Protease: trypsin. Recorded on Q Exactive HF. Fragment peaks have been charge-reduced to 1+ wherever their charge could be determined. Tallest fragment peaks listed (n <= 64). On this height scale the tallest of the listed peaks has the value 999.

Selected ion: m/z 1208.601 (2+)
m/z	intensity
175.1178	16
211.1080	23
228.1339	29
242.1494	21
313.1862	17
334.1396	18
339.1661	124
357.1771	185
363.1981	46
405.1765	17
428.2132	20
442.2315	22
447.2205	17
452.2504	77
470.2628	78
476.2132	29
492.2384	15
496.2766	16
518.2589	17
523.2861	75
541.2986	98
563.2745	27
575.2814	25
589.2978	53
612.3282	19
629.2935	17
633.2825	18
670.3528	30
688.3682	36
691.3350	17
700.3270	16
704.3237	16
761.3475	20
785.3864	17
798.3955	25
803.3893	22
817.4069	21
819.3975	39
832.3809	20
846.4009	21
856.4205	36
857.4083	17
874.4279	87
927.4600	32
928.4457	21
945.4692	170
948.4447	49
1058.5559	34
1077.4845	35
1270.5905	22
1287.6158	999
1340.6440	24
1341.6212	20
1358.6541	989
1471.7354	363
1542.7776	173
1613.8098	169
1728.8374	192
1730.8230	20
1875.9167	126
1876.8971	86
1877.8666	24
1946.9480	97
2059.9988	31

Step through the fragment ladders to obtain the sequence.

The precursor at m/z 1208.601 with charge 2+ has a neutral mass of 2415.187 Da.

y series, read from the C-terminus, starting from water plus a proton (19.018):
y1 175.1178: +156.1000 = R
y3 363.1981: +188.0803 = a gap, perhaps G + M, or S + T
y4 492.2384: +129.0403 = E
y5 563.2745: +71.0361 = A
y6 691.3350: +128.0605 = Q
y7 819.3975: +128.0625 = Q
y8 948.4447: +129.0472 = E
y9 1077.4845: +129.0398 = E
y11 1287.6158: +210.1313 = a gap, perhaps L/I + P
y12 1358.6541: +71.0383 = A
y13 1471.7354: +113.0813 = L/I
y14 1542.7776: +71.0422 = A
y15 1613.8098: +71.0322 = A
y16 1728.8374: +115.0276 = D
y17 1875.9167: +147.0793 = F
y18 1946.9480: +71.0313 = A
The whole peptide (MH+) lies 469.25 above the last y ion, matching a stretch that the mass alone does not identify

The b ladder begins at 1.007 (a proton) and is read from the N-terminus:
b? 357.1771: +356.1698 = a stretch that the mass alone does not identify
b? 470.2628: +113.0857 = L/I
b? 541.2986: +71.0358 = A
b? 688.3682: +147.0696 = F
b? 803.3893: +115.0211 = D
b? 874.4279: +71.0386 = A
b? 945.4692: +71.0413 = A
b? 1058.5559: +113.0867 = L/I

These steps get as far as <gap 356.1698>LAFDAALA<gap 210.1313>EEQQAE<gap 188.0803>R, leaving the gaps open. L = Leu or Ile.

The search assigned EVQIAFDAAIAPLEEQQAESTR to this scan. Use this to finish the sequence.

EVQ weighs 356.170, for the gap of 356.1698.
PL weighs 210.137, for the gap of 210.1313.
ST weighs 188.080, for the gap of 188.0803.
Total: 2415.192 Da calculated, 2415.187 Da from the precursor.

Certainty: 0.99
Peak identities:
- 175.1178: y1+
- 363.1981: y3+
- 492.2384: y4+
- 563.2745: y5+
- 691.3350: y6+
- 819.3975: y7+
- 948.4447: y8+
- 1077.4845: y9+
- 1287.6158: y11+
- 1358.6541: y12+
- 1471.7354: y13+
- 1542.7776: y14+
- 1613.8098: y15+
- 1728.8374: y16+
- 1875.9167: y17+
- 1946.9480: y18+
- 2059.9988: y19+
- 357.1771: b3+
- 470.2628: b4+
- 541.2986: b5+
- 688.3682: b6+
- 803.3893: b7+
- 874.4279: b8+
- 945.4692: b9+
- 1058.5559: b10+
- 1270.5905: y11-NH3+
- 1340.6440: y12-H2O+
- 1341.6212: y12-NH3+
- 798.3955: y15-H2O++
- 211.1080: b2-H2O+
- 339.1661: b3-H2O+
- 452.2504: b4-H2O+
- 523.2861: b5-H2O+
- 670.3528: b6-H2O+
- 785.3864: b7-H2O+
- 856.4205: b8-H2O+
- 857.4083: b8-NH3+
- 927.4600: b9-H2O+
- 928.4457: b9-NH3+
- 228.1339: internal-VQ
- 242.1494: internal-QI
- 313.1862: internal-QIA
- 334.1396: internal-AFD
- 405.1765: internal-AFDA
- 447.2205: internal-IAFD